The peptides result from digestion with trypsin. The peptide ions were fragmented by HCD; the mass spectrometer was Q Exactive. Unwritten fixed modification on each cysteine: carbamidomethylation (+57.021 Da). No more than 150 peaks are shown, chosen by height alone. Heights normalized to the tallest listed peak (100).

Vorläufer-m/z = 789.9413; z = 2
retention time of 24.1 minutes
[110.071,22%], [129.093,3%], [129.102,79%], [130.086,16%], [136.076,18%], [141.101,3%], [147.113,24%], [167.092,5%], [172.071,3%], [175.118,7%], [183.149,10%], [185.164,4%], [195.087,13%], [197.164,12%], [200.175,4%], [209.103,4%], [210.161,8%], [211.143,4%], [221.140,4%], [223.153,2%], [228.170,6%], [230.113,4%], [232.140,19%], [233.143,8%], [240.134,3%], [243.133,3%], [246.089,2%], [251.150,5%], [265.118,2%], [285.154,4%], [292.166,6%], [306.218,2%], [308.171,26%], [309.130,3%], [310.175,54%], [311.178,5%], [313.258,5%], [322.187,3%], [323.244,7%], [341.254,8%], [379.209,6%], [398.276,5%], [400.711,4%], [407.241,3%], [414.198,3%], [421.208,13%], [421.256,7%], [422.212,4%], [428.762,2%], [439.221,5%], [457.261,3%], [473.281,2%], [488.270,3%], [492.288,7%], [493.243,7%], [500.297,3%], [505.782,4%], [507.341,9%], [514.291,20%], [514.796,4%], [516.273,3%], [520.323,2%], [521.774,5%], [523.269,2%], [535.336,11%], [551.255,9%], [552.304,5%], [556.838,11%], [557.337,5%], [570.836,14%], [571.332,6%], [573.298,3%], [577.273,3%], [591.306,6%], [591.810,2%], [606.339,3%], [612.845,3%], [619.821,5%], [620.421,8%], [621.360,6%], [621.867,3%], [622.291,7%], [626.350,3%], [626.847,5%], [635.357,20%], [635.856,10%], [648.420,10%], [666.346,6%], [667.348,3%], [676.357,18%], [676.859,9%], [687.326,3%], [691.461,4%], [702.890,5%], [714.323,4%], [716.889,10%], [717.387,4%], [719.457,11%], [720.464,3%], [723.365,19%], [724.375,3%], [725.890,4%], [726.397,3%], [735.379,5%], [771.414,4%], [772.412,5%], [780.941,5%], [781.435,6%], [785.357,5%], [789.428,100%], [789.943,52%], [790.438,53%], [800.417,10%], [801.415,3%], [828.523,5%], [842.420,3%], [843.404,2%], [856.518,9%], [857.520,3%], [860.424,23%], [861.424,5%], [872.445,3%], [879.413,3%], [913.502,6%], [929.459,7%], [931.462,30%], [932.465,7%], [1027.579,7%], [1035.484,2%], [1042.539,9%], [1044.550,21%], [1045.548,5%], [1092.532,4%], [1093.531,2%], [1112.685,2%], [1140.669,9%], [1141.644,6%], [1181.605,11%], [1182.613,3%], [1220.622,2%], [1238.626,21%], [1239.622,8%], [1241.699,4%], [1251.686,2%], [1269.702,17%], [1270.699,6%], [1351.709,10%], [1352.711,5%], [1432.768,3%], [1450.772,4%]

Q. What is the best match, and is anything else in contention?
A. KVIGHLAHGNLEYK
Assignment confidence: almost certain

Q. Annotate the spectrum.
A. 129.102 -> y1-H2O; 310.175 -> y2; 790.438 -> p²⁺+i; 789.943 -> p²⁺; 931.462 -> y8; 308.171 -> internal IGH; 147.113 -> y1; 860.424 -> y7; 110.071 -> immonium H; 1044.550 -> y9; 1238.626 -> y11; 514.291 -> b10²⁺; 635.357 -> b12²⁺; 723.365 -> y6; 676.357 -> y12²⁺; 136.076 -> immonium Y; 1269.702 -> b12; 130.086 -> y1-NH3; 570.836 -> b11²⁺; 195.087 -> internal GH; 421.208 -> y3-H2O; 719.457 -> b7; 1181.605 -> y10; 535.336 -> b5; 648.420 -> b6; 1351.709 -> y12; 635.856 -> b12²⁺+i; 716.889 -> b13²⁺; 507.341 -> a5; 676.859 -> y12²⁺+i; 856.518 -> b8; 1140.669 -> b11; 620.421 -> a6; 1239.622 -> y11+i; 210.161 -> b2-H2O; 341.254 -> b3; 323.244 -> b3-H2O; 932.465 -> y8+i; 1027.579 -> b10; 421.256 -> internal IGHL; 781.435 -> p-NH3²⁺; 1270.699 -> b12+i; 379.209 -> internal GHLA; 591.306 -> y10²⁺; 228.170 -> b2; 292.166 -> y2-H2O; 666.346 -> y5; 1045.548 -> y9+i; 552.304 -> y4; 251.150 -> internal HL; 439.221 -> y3; 619.821 -> y11²⁺; 861.424 -> y7+i; 1352.711 -> y12+i; 313.258 -> a3; 780.941 -> p-H2O²⁺; 626.847 -> b12-NH3²⁺; 167.092 -> internal GH-CO; 828.523 -> a8; 311.178 -> y2+i; 398.276 -> b4; 717.387 -> b13²⁺+i; 505.782 -> b10-NH3²⁺; 514.796 -> b10²⁺+i; 211.143 -> b2-NH3; 1450.772 -> y13; 200.175 -> a2; 209.103 -> internal AH; 725.890 -> y13²⁺; 285.154 -> internal GNL; 691.461 -> a7; 422.212 -> internal HGNL; 842.420 -> y7-H2O; 407.241 -> internal VIGH; 322.187 -> internal HLA; 172.071 -> internal GN; 243.133 -> internal LE; 414.198 -> internal GNLE; 667.348 -> y5+i; 1432.768 -> b13; 1182.613 -> y10+i; 626.350 -> b12-H2O²⁺; 857.520 -> b8+i; 720.464 -> b7+i; 309.130 -> internal HGN; 726.397 -> y13²⁺+i; 1220.622 -> y11-H2O; 591.810 -> y10²⁺+i; 223.153 -> internal HL-CO; 428.762 -> b8²⁺; 1251.686 -> b12-H2O; 843.404 -> y7-NH3